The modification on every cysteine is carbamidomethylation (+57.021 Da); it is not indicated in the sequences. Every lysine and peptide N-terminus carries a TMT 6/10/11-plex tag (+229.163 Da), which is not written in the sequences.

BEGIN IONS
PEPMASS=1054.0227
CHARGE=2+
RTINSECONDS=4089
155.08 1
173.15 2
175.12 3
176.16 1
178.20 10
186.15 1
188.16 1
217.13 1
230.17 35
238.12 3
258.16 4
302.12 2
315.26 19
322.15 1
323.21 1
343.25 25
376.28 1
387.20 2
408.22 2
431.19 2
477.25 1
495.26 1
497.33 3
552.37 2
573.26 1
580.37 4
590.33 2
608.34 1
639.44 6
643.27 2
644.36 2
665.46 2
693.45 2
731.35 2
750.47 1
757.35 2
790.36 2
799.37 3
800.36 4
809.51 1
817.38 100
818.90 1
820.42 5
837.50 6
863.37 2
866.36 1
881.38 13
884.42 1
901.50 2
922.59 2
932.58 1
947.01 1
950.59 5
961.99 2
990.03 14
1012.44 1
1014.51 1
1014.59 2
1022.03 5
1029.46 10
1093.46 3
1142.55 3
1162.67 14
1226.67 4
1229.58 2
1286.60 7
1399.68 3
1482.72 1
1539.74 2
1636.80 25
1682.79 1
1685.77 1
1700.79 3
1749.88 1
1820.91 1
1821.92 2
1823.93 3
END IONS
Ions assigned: 175.12 y1, 322.15 y2, 881.38 y7, 1093.46 y9, 343.25 b1, 497.33 b3, 644.36 b4, 901.50 b7, 1014.59 b8, 1226.67 b10, 258.16 y2-CH4SO, 387.20 y3-CH4SO, 573.26 y5-CH4SO, 817.38 y7-CH4SO, 863.37 y7-H2O, 1029.46 y9-CH4SO, 1142.55 y10-CH4SO, 1229.58 y11-CH4SO, 1286.60 y12-CH4SO, 1399.68 y13-CH4SO, 1700.79 y16-CH4SO, 580.37 b4-CH4SO, 693.45 b5-CH4SO, 750.47 b6-CH4SO, 837.50 b7-CH4SO, 950.59 b8-CH4SO, 1162.67 b10-CH4SO, 315.26 a1, 1022.03 p-CH4SO^2, 230.17 intact tag
Sequence: LPGM[+15.9949]IGSLPDPFGEEM[+15.9949]R
How sure: almost certain, 99%
Modified residues: oxidation on M4 and oxidation on M16; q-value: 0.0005; From protein: Acid ceramidase (Asah1, Q9WV54); Residues: 100-116; Taxon: Mus musculus; Precursor neutral mass: 2106.031 Da

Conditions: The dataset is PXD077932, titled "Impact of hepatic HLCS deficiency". Organism(s): Mus musculus. Conditions of this sample: run type: fraction series; material: liver; genotype: Hlcs floxed; time: 24 h fasted; tmt mix: eGFP-injected control and iCre-injected Hlcs liver knockout; fraction: 5. Proteins were subjected to digestion with trypsin. Spectra were acquired by HCD fragmentation; the instrument was Orbitrap Fusion Lumos.